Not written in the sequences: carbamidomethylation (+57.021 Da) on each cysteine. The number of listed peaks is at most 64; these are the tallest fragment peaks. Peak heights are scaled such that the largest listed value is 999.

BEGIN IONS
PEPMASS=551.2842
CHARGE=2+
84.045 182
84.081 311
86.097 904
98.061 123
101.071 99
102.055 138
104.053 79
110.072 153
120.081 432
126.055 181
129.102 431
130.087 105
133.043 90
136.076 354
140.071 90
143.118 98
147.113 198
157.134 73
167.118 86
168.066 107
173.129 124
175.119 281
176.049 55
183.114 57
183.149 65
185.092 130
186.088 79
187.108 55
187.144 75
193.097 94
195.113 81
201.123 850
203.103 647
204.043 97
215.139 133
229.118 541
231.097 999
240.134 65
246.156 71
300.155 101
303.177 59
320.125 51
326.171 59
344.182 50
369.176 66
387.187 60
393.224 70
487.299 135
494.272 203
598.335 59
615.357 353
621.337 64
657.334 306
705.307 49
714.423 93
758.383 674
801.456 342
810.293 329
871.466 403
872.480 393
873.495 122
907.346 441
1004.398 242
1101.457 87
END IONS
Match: TEITYTFAR (almost certain)
Modified residues: none; Formula: C50H76N12O16; Error: +3.3 ppm; Backbone bonds with an ion: 7 of 8; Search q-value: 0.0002; Observed mass: 1100.554 Da; Order not fixed by the main ion series: T1-E2
Ion assignments: 231.10 is b2, 86.10 is Imm-L/I, 758.38 is y6, 203.10 is a2, 120.08 is Imm-F, 871.47 is y7, 136.08 is Imm-Y, 657.33 is y5, 175.12 is y1, 494.27 is y4, 84.05 is Imm-E-H2O, 102.06 is Imm-E, 215.14 is int(IT), 187.14 is int(IT-CO), 246.16 is y2, 393.22 is y3, 326.17 is b3-H2O, 344.18 is b3

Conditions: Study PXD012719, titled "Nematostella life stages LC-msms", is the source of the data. The specimen is from Nematostella vectensis. The sample was digested using trypsin. Instrument of acquisition: Q Exactive. These are deconvoluted peaks, so an ion of higher charge, the precursor included, can appear at its 1+ m/z.